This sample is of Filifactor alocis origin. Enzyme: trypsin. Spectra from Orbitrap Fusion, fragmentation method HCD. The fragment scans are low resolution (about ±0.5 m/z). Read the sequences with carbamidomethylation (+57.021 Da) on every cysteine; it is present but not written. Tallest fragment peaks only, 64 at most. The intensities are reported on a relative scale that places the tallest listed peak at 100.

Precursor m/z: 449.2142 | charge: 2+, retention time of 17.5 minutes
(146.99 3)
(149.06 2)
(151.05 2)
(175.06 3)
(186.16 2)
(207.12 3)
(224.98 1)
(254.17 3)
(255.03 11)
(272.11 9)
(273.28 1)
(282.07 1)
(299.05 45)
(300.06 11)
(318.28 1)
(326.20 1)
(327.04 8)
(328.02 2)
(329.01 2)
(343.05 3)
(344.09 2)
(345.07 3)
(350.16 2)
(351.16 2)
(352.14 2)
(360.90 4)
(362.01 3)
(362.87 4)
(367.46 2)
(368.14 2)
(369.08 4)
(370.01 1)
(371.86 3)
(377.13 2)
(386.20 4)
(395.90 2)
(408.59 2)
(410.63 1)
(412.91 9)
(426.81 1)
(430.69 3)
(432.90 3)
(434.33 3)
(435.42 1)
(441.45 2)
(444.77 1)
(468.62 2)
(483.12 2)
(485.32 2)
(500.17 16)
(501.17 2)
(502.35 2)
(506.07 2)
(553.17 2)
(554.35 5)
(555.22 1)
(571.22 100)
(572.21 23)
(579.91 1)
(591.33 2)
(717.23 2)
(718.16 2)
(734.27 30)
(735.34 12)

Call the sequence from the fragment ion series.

The precursor's neutral mass is 896.414 Da, given m/z 449.2142 and charge 2+.

The y ladder begins at 19.018 (water plus a proton) and is read from the C-terminus:
y1 175.06: +156.04 = R
y2 272.11: +97.05 = P
y3 386.20: +114.09 = N
y4 500.17: +113.97 = N
y5 571.22: +71.05 = A
y6 734.27: +163.05 = Y
From the final y ion to the full peptide (MH+): 163.15 = Y

The peptide matched here is YYANNPR; its mass is calculated as 896.414 Da.

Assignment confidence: near certain, 99%
Matched peaks:
m/z 175.06: y1 +R
m/z 272.11: y2 +P
m/z 386.20: y3 +N
m/z 500.17: y4 +N
m/z 571.22: y5 +A
m/z 734.27: y6 +Y
m/z 327.04: b2 +YY
m/z 254.17: y2-H2O
m/z 255.03: y2-NH3
m/z 369.08: y3-NH3
m/z 299.05: a2
m/z 370.01: y3-NH3 13C
m/z 501.17: y4 13C
m/z 572.21: y5 13C
m/z 735.34: y6 13C